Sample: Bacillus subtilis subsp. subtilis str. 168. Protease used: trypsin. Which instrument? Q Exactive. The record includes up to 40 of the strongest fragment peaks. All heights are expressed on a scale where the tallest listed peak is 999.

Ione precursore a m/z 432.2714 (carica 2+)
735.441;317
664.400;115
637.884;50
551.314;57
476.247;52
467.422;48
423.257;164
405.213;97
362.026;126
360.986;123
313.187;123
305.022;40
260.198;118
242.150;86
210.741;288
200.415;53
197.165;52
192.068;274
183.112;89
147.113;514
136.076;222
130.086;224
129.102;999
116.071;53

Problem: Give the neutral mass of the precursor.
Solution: Using (m/z − 1.00728) × 2, the mass is 862.528 Da.

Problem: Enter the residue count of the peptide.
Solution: Its length is 7 residues.

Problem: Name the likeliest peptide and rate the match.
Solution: KAIQYLK (very strong)

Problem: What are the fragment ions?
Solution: 129.10 y1-H2O, 130.09 y1-NH3, 136.08 Y immonium, 147.11 y1, 183.11 b2-NH3, 242.15 IQ internal, 260.20 y2, 313.19 AIQ internal, 405.21 IQY internal, 423.26 y3, 476.25 AIQY internal, 551.31 y4, 664.40 y5, 735.44 y6